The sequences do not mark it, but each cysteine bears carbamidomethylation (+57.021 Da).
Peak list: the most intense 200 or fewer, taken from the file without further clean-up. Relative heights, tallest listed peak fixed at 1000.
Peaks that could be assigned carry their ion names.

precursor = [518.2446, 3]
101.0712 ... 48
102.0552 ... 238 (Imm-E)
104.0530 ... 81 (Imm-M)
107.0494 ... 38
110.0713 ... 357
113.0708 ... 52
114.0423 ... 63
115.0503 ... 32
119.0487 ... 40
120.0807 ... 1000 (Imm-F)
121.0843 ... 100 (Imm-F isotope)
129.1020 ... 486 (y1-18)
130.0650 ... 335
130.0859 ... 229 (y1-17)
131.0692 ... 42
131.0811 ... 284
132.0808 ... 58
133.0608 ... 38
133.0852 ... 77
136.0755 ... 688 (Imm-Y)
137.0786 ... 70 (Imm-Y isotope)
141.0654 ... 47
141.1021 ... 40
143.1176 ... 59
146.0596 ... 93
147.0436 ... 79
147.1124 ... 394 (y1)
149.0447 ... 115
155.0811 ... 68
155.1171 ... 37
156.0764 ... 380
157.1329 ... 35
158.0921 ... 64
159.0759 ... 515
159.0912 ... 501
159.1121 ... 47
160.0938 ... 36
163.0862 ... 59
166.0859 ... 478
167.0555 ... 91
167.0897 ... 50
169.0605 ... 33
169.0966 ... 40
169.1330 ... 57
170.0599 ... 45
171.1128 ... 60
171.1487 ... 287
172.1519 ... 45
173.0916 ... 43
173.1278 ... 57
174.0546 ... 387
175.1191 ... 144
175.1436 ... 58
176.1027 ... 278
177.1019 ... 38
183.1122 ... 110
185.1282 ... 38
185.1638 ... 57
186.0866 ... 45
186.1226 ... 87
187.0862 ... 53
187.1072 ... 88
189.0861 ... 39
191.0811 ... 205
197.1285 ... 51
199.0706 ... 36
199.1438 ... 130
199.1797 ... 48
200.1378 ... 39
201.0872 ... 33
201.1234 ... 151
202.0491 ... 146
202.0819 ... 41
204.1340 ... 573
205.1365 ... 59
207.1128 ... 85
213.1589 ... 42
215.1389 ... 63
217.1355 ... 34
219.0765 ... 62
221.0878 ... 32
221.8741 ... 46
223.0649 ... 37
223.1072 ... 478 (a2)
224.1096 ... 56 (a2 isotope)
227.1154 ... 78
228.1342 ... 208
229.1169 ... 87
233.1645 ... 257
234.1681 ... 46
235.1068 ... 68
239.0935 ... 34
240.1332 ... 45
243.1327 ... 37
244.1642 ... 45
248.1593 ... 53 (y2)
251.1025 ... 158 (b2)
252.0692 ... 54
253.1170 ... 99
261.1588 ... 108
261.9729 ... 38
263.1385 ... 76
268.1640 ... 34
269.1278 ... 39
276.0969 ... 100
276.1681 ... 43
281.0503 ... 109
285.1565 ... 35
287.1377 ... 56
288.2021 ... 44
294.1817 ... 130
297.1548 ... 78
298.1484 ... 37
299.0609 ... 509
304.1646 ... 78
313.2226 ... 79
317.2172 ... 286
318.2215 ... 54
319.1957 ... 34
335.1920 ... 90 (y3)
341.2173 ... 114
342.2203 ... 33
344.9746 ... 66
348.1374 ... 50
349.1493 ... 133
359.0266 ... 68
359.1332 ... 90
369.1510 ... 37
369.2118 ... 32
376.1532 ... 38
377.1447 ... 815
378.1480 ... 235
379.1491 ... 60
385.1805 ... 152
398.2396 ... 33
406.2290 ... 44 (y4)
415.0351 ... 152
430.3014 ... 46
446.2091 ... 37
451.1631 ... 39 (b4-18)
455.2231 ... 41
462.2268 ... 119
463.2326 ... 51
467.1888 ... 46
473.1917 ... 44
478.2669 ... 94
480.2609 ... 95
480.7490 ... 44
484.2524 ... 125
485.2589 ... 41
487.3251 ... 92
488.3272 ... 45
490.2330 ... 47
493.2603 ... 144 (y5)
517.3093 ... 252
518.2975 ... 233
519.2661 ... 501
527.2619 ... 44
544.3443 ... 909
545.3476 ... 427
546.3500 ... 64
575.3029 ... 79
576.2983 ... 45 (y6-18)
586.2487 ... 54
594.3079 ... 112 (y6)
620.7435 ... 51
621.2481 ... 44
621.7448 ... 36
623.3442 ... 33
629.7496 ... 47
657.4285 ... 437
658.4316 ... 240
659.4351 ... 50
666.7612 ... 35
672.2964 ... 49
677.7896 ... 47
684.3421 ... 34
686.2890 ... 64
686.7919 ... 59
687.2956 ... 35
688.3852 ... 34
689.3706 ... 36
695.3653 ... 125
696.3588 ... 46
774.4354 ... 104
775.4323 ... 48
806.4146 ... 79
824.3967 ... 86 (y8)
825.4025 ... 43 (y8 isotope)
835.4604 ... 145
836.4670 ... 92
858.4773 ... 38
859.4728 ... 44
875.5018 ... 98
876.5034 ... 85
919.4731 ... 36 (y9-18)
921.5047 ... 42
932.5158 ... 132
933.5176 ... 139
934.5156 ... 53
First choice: SYMSFIETTSASTK
Estimated probability: 0.99
Chemical formula: C67H105N15O25S
Precursor error: -0.5 ppm
Matched intensity: 19%
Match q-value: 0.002

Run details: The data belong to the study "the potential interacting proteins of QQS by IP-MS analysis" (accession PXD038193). The sample is from Arabidopsis thaliana. Sample conditions: material: anthers; time: flower stage 12-15; genotype: QQS overexpression (35S:QQS-Flag); extract: anti-FLAG immunoprecipitation. Digestion enzyme: trypsin. Fragmentation: HCD; instrument: LTQ.